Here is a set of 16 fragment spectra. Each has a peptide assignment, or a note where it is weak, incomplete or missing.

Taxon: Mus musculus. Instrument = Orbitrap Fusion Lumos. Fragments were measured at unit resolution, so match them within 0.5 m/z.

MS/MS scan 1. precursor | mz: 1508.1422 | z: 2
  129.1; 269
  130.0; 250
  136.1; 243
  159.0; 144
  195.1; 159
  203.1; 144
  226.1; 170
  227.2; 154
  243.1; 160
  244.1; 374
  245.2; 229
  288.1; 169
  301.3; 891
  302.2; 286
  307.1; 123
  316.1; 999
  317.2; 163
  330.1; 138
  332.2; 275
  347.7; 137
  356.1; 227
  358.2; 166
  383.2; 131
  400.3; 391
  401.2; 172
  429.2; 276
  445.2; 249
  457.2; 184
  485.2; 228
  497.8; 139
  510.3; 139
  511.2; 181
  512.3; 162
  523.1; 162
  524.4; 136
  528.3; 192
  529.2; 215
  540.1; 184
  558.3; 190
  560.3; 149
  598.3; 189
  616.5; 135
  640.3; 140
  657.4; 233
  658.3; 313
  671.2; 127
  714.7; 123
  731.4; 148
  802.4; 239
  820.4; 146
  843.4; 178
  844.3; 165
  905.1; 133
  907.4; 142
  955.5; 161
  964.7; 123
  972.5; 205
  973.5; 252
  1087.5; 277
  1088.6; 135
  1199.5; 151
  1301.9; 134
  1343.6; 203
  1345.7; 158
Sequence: none found

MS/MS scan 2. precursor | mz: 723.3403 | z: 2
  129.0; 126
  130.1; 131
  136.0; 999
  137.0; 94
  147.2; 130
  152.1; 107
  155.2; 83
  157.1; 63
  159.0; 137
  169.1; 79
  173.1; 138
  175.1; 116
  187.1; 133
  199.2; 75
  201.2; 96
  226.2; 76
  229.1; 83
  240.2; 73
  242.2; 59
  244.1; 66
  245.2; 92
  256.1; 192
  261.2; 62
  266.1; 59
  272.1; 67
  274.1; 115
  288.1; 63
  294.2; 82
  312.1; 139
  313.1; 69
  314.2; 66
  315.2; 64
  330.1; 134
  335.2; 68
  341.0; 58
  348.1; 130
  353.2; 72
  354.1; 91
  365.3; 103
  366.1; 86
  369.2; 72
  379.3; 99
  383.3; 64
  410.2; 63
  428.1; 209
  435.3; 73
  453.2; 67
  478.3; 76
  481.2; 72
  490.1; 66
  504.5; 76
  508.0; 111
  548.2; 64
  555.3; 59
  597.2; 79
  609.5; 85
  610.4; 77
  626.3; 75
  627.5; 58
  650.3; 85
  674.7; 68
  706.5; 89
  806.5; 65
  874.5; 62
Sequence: DASLSS(+79.97)PVMLAFK
Probability correct: 0.90
Other possibilities: DASLS(+79.97)SPVMLAFK (0.10)
Same sequence; the site is what is uncertain.
Interpreted peaks (best match): y1-H2O 129.0, y1-NH3 130.1, y1 147.2, a2 159.0, b2-H2O 169.1, b2 187.1, b3-H2O 256.1, b3 274.1, y2 294.2, y3-NH3 348.1, y3 365.3, b4-H2O 369.2, y4 478.3, y5 609.5, y8-H3PO4 874.5

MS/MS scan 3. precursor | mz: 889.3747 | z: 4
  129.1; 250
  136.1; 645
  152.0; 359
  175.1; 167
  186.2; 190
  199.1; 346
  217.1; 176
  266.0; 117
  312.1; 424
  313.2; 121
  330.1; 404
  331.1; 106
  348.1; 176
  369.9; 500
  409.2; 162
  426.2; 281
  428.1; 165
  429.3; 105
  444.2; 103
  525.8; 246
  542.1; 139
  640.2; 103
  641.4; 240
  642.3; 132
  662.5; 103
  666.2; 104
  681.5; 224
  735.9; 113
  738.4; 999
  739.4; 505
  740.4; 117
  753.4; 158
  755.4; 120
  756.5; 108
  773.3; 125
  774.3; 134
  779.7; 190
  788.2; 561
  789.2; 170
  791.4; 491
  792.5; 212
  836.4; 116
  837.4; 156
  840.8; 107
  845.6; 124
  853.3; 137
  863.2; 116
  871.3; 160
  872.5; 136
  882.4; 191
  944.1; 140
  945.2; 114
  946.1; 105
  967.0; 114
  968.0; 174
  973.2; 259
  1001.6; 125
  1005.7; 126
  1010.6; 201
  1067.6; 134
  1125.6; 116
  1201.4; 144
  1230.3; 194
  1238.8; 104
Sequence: unknown

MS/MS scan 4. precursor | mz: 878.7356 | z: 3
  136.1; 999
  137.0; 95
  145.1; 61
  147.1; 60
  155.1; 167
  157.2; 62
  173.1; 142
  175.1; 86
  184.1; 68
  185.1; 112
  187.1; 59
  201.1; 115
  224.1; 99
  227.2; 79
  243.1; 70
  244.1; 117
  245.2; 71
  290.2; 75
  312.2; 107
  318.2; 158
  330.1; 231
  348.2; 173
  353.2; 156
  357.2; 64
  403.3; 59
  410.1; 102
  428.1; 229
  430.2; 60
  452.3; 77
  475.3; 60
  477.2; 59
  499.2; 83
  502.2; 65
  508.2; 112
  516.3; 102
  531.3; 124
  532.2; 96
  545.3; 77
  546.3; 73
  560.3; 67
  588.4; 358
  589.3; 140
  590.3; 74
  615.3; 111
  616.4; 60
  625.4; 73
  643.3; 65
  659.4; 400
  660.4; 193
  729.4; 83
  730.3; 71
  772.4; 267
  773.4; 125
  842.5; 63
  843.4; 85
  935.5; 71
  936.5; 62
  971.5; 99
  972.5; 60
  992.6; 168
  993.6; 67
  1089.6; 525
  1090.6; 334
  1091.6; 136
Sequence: SPGEYVNIEFGS(+79.97)GQPGYLAGPATSR
Probability correct: 0.70
Other possibilities: S(+79.97)PGEYVNIEFGSGQPGYLAGPATSR (0.20)
Same sequence; the site is what is uncertain.
Interpreted peaks (best match): immonium Y 136.1, y1 175.1, b2 185.1, b3-H2O 224.1, y2-H2O 244.1, y7^2+ 330.1, b4-H2O 353.2, b5-H2O 516.3, y5 531.3, y11^2+ 545.3, y6 588.4, y6 13C 589.3, b6-H2O 615.3, b6-H2O 13C 616.4, y7 659.4, b7-H2O 729.4, y8 772.4, b8-H2O 842.5, b8-NH3 843.4, y9 935.5, b9-H2O 971.5, y10 992.6, y10 13C 993.6, y11 1089.6, y11 13C 1090.6

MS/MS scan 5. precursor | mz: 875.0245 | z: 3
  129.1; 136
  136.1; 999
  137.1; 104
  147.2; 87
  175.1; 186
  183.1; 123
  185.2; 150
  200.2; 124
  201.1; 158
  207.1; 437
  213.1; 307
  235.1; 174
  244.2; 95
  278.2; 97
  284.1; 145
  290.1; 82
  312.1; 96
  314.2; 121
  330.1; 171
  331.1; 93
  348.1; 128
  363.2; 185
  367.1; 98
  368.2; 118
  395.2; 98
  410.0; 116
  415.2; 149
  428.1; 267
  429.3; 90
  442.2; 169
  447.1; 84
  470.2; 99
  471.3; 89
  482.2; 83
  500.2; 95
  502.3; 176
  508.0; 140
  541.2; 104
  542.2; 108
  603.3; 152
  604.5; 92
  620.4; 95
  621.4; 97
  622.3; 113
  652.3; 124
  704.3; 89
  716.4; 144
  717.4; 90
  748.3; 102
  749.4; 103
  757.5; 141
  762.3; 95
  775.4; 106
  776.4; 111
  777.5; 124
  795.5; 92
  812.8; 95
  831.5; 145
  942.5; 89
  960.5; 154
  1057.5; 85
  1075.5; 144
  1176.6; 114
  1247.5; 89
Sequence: SFQVS(+79.97)DEQYPDATDEDLTSHMK
Probability correct: 0.55
Other possibilities: SFQVSDEQY(+79.97)PDATDEDLTSHMK (0.45)
Same sequence; the site is what is uncertain.
Interpreted peaks (best match): y1-H2O 129.1, immonium Y 136.1, y1 147.2, a2 207.1, b2 235.1, y2 278.2, b3 363.2, y3 415.2, y4 502.3, y5 603.3, y6 716.4, y7 831.5, y8-H2O 942.5, y8 960.5, y9-H2O 1057.5, y9 1075.5, y10 1176.6, y11 1247.5

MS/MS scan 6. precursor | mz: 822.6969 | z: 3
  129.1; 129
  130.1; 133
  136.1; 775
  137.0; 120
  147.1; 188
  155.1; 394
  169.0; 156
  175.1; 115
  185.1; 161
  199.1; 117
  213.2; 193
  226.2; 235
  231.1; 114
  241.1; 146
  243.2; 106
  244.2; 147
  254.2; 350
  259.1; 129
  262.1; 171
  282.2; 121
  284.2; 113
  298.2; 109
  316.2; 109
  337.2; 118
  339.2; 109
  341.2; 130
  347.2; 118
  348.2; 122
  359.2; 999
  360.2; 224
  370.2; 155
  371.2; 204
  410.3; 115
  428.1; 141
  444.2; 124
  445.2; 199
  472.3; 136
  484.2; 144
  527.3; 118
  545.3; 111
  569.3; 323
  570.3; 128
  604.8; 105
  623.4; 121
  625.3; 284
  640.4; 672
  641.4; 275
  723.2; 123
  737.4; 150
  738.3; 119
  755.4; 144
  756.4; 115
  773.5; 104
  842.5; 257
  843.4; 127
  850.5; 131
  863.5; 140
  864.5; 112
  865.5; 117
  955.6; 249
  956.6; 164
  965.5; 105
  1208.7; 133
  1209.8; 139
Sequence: QSPS(+79.97)PT(+79.97)LEEEPGVLSDPALPDK
Probability correct: 0.50
Other possibilities: QS(+79.97)PS(+79.97)PTLEEEPGVLSDPALPDK (0.40); QS(+79.97)PSPT(+79.97)LEEEPGVLSDPALPDK (0.10)
Same sequence; the site is what is uncertain.
Interpreted peaks (best match): y1 147.1, b2-NH3 199.1, y2-H2O 244.2, y2 262.1, y3-H2O 341.2, y3 359.2, y3 13C 360.2, y4 472.3, y12^2+ 604.8, y6 640.4, y6 13C 641.4, y7-H2O 737.4, y7 755.4, y8 842.5, y8 13C 843.4, y9 955.6, y9 13C 956.6, y12 1208.7

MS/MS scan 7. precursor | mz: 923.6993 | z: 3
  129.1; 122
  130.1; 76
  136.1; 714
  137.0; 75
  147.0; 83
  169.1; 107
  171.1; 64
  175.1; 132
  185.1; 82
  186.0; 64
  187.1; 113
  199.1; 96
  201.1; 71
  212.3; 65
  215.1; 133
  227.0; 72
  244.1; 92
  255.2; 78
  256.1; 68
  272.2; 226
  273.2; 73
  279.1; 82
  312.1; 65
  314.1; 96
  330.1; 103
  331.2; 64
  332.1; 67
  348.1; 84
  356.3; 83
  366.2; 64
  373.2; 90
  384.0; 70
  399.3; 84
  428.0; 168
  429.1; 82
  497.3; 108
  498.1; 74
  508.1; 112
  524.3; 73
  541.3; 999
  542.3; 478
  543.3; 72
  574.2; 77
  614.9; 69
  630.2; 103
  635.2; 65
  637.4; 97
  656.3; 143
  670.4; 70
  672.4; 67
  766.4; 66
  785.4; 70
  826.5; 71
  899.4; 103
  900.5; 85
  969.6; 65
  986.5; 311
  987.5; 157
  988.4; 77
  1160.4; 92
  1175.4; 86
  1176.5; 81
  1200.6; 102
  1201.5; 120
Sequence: YDS(+79.97)DGDKS(+79.97)DDLVVDVSNEDPATPR
Probability correct: 0.99
Interpreted peaks: immonium Y 136.1, y1 175.1, y3^2+ 187.1, y2-NH3 255.2, y2 272.2, b2 279.1, b3-H3PO4 348.1, y3-NH3 356.3, y3 373.2, b3-H2O 428.0, y5-NH3 524.3, y5 541.3, y5 13C 542.3, b6-H3PO4 635.2, b11-H3PO4^2+ 637.4, y6 656.3, y8 899.4, y9 986.5, y9 13C 987.5, b10-H3PO4 1160.4, y11 1200.6

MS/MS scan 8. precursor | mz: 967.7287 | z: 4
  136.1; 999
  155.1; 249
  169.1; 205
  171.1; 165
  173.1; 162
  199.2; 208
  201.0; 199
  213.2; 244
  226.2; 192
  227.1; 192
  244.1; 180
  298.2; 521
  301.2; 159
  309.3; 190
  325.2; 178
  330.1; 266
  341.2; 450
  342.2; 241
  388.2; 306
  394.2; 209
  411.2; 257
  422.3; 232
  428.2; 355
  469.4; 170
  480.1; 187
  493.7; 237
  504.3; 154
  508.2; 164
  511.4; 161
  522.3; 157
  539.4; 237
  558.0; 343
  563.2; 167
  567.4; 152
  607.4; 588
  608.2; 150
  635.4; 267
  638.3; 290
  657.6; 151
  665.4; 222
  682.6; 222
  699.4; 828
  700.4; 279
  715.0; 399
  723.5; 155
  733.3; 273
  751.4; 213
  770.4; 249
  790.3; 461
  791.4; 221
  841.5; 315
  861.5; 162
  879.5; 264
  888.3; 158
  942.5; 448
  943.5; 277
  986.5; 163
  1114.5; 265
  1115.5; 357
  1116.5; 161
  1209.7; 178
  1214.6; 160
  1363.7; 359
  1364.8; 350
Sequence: unknown

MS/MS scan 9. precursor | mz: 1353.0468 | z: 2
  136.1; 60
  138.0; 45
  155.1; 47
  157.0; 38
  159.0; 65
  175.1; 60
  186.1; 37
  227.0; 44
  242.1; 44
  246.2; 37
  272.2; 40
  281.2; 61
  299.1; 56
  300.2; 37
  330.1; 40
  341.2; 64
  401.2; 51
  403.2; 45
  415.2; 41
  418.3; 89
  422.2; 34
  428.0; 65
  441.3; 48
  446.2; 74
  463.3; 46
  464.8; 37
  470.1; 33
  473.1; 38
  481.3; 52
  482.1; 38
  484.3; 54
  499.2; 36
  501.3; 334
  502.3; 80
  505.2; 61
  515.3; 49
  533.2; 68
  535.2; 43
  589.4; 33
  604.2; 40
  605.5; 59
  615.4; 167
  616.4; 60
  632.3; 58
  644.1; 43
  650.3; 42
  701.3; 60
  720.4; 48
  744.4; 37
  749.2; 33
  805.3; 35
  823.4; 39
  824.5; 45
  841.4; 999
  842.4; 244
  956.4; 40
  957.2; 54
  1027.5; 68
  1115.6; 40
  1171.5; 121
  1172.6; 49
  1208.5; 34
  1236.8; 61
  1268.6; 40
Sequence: unidentified

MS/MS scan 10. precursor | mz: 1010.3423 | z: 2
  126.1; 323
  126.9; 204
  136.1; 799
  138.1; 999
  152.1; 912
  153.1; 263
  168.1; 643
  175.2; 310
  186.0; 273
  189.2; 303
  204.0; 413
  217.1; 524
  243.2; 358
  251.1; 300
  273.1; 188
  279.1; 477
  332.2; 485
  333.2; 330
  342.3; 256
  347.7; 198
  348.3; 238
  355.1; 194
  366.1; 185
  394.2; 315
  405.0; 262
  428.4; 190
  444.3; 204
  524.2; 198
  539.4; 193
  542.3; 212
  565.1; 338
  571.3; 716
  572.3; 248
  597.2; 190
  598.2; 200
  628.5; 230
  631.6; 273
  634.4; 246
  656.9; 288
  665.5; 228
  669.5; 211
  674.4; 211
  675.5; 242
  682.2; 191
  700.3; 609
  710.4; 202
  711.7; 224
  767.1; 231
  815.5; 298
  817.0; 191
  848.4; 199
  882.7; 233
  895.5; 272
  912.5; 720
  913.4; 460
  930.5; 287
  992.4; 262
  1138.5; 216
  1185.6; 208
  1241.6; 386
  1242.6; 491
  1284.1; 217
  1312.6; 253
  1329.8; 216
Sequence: SEDYDAGGS(+79.97)QDDEGSHDR
Probability correct: 0.90
Interpreted peaks: immonium Y 136.1, y1 175.2, a2 189.2, b2 217.1, y2-NH3 273.1, b3 332.2, y5 571.3, y5 13C 572.3, y13-H3PO4^2+ 656.9, y6 700.3, a7 710.4, y7 815.5, b16-H3PO4^2+ 817.0, y8 930.5, b10-H3PO4 992.4, y12-H3PO4 1241.6, y13-H3PO4 1312.6

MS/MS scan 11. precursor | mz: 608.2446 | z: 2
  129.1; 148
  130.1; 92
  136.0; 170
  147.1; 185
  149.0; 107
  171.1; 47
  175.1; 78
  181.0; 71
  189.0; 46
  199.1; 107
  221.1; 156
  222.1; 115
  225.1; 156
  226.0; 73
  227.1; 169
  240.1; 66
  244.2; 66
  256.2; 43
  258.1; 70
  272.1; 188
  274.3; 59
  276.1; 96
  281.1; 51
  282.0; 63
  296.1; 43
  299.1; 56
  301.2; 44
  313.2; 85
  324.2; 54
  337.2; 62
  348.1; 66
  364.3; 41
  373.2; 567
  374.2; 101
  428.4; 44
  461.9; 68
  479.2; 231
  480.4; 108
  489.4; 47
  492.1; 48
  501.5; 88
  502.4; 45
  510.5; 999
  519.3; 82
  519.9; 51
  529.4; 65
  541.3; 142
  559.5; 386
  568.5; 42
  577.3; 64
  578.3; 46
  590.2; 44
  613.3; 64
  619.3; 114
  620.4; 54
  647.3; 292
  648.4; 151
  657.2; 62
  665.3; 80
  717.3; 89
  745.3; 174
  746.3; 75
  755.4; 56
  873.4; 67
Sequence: SRS(+79.97)PS(+79.97)PAPEK
Probability correct: 0.95
Interpreted peaks: y1-H2O 129.1, y1 147.1, b2-NH3 227.1, b2 244.2, y2-H2O 258.1, y2 276.1, b3-H3PO4 313.2, y3 373.2, y3 13C 374.2, y5 541.3, prec-H3PO4^2+ 559.5, b5-H3PO4 577.3, b5-H2O 657.2, b7-H3PO4 745.3, b7-H3PO4 13C 746.3

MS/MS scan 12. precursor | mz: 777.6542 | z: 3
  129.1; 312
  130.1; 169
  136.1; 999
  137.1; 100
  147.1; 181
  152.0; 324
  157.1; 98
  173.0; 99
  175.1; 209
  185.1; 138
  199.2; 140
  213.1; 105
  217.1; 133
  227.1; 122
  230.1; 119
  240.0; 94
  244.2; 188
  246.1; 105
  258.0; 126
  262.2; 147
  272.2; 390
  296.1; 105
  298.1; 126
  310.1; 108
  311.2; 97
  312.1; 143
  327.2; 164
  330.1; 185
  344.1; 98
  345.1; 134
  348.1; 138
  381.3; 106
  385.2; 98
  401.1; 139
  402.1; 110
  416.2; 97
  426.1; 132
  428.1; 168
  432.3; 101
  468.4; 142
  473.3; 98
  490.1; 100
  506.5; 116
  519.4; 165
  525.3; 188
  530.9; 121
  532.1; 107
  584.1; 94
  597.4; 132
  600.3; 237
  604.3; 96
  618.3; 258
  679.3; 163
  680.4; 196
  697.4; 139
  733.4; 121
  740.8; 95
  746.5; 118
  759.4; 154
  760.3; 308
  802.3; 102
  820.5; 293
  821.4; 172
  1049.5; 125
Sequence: unknown

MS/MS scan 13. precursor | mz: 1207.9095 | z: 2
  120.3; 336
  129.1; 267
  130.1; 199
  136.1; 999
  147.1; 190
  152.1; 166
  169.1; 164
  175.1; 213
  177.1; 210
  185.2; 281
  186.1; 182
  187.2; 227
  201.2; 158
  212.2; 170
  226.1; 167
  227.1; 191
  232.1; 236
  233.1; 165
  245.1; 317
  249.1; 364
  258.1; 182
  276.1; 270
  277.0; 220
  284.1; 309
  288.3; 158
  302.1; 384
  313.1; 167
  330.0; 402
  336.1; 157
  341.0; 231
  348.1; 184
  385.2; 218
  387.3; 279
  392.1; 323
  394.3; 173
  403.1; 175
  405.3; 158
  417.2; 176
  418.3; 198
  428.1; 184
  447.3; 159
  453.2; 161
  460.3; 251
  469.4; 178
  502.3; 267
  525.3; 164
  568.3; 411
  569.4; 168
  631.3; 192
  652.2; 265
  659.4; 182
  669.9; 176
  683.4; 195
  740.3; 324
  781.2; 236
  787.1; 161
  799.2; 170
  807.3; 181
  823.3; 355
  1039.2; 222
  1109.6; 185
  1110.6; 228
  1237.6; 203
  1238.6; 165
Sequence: FEDEGAGFEES(+79.97)SET(+79.97)GDYEEK
Probability correct: 0.55
Other possibilities: FEDEGAGFEES(+79.97)S(+79.97)ETGDYEEK (0.20); FEDEGAGFEESS(+79.97)ET(+79.97)GDYEEK (0.20)
Same sequence; the site is what is uncertain.
Interpreted peaks (best match): y1-H2O 129.1, immonium Y 136.1, y1 147.1, a2 249.1, y2-H2O 258.1, y2 276.1, b3 392.1, y3 405.3, y4 568.3, y4 13C 569.4, b6-H2O 631.3, y5 683.4, y6 740.3, y7-H3PO4 823.3

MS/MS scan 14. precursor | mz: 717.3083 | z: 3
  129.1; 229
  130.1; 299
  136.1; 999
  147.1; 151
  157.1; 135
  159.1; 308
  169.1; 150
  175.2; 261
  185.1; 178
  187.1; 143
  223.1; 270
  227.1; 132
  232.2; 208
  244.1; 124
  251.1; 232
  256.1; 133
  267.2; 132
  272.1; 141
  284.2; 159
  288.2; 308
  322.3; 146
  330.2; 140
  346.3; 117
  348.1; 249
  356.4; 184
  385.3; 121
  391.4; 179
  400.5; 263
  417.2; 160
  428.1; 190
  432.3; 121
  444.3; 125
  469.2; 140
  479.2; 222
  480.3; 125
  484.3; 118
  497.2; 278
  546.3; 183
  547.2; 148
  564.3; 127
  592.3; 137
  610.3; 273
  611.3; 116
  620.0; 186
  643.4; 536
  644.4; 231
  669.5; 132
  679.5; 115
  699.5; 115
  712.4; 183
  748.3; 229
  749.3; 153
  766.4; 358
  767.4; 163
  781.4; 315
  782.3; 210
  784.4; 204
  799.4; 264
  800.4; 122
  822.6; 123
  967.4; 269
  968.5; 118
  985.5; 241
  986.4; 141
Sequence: ETEHISSPWGESS(+79.97)PEELR
Probability correct: 0.90
Other possibilities: ETEHISSPWGES(+79.97)SPEELR (0.10)
Same sequence; the site is what is uncertain.
Interpreted peaks (best match): immonium W 159.1, y1 175.2, y2 288.2, y5^2+ 322.3, y3 417.2, a4 469.2, b4-H2O 479.2, b4 497.2, y4 546.3, b5-H2O 592.3, b5 610.3, b5 13C 611.3, y5 643.4, y5 13C 644.4, y6-H3PO4 712.4, b7-H2O 766.4, b7-H2O 13C 767.4, b7 784.4, y7-H3PO4 799.4, y7-H3PO4 13C 800.4, y9-H3PO4 985.5, y9-H3PO4 13C 986.4

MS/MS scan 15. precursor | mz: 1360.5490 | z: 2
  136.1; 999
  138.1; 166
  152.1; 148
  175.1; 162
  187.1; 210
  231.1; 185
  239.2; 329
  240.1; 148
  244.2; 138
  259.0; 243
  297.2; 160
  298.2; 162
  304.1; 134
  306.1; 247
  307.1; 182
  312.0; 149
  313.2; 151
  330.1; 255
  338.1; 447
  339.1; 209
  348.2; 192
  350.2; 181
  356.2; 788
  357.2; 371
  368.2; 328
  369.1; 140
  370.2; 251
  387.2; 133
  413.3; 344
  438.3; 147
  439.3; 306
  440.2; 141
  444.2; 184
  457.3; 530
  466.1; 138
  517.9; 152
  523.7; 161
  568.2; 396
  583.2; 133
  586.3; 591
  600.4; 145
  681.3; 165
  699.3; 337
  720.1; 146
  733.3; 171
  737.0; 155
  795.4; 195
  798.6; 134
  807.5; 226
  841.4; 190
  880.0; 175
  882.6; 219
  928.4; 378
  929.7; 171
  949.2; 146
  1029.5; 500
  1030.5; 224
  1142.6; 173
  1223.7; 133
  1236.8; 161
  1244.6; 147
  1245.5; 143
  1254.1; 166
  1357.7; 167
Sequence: not identified

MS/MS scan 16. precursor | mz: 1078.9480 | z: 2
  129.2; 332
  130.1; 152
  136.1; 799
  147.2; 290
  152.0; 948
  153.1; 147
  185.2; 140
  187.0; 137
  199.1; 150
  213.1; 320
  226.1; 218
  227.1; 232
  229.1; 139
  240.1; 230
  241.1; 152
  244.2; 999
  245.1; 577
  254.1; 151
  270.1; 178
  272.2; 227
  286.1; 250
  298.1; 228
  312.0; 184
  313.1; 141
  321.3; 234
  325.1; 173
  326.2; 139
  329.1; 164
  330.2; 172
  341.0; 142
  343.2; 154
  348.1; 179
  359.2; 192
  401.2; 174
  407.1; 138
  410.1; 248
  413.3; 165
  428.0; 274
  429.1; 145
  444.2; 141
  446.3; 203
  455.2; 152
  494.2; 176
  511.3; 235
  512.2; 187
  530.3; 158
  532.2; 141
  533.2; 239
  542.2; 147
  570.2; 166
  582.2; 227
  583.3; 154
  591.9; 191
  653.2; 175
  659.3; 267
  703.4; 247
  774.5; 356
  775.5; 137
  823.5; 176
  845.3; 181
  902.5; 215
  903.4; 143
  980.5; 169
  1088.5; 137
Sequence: EDVEGVGTS(+79.97)DGEGAAGLSSDPK
Probability correct: 0.60
Other possibilities: EDVEGVGT(+79.97)SDGEGAAGLSSDPK (0.40)
Same sequence; the site is what is uncertain.
Interpreted peaks (best match): y1-H2O 129.2, y1 147.2, y2-H2O 226.1, b2-H2O or y2-NH3 227.1, y2 244.2, y3 359.2, y4 446.3, b4-H2O 455.2, b5 530.3, y5 533.2, y7 703.4, y8 774.5, y8 13C 775.5, y9 845.3, y10 902.5, y10 13C 903.4, y12 1088.5